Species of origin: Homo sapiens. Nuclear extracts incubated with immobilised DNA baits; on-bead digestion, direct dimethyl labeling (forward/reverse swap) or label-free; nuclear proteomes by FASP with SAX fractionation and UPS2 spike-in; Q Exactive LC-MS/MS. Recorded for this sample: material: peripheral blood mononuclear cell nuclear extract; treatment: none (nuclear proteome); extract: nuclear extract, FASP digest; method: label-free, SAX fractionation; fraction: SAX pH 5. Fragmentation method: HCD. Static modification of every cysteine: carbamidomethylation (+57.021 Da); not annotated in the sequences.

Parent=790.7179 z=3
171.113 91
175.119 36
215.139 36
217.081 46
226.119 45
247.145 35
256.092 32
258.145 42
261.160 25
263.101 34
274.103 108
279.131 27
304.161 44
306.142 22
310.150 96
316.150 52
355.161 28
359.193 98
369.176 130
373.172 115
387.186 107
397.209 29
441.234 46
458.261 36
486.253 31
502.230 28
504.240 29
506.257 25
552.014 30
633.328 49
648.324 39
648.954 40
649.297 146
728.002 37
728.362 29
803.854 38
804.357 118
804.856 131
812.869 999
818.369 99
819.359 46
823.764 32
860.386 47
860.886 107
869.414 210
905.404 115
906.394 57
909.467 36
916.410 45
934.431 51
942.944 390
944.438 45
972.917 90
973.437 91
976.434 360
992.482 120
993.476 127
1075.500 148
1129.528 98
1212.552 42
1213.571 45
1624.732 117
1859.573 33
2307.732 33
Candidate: IGSEVFLPNSNHVASGAGEAEER [0.99]
Modified residues: none; Calculated monoisotopic mass: 2369.1248 Da; Protein's organism: Homo sapiens
Peak assignments:
171.113 91 <b2>
175.119 36 <y1>
215.139 36 <unknown>
217.081 46 <internal-SE>
226.119 45 <unknown>
247.145 35 <internal-VF>
256.092 32 <internal-GSE-H2O>
258.145 42 <b3>
261.160 25 <internal-FL>
263.101 34 <unknown>
274.103 108 <internal-GSE>
279.131 27 <unknown>
304.161 44 <y2>
306.142 22 <unknown>
310.150 96 <unknown>
316.150 52 <internal-SEV>
355.161 28 <unknown>
359.193 98 <a4>
369.176 130 <b4-H2O>
373.172 115 <internal-GSEV>
387.186 107 <b4>
397.209 29 <unknown>
441.234 46 <unknown>
458.261 36 <a5>
486.253 31 <b5>
502.230 28 <unknown>
504.240 29 <y4>
506.257 25 <unknown>
552.014 30 <unknown>
633.328 49 <b6>
648.324 39 <b12(2+)>
648.954 40 <unknown>
649.297 146 <unknown>
728.002 37 <unknown>
728.362 29 <unknown>
803.854 38 <y16-H2O(2+)>
804.357 118 <y16-NH3(2+)>
804.856 131 <y16-NH3(2+) 13C>
812.869 999 <y16(2+)>
818.369 99 <y8>
819.359 46 <unknown>
823.764 32 <unknown>
860.386 47 <unknown>
860.886 107 <y17-NH3(2+)>
869.414 210 <y17(2+)>
905.404 115 <y9>
906.394 57 <unknown>
909.467 36 <unknown>
916.410 45 <unknown>
934.431 51 <y18-NH3(2+)>
942.944 390 <y18(2+)>
944.438 45 <unknown>
972.917 90 <unknown>
973.437 91 <unknown>
976.434 360 <y10>
992.482 120 <y19(2+)>
993.476 127 <unknown>
1075.500 148 <y11>
1129.528 98 <unknown>
1212.552 42 <y12>
1213.571 45 <unknown>
1624.732 117 <y16>
1859.573 33 <unknown>
2307.732 33 <unknown>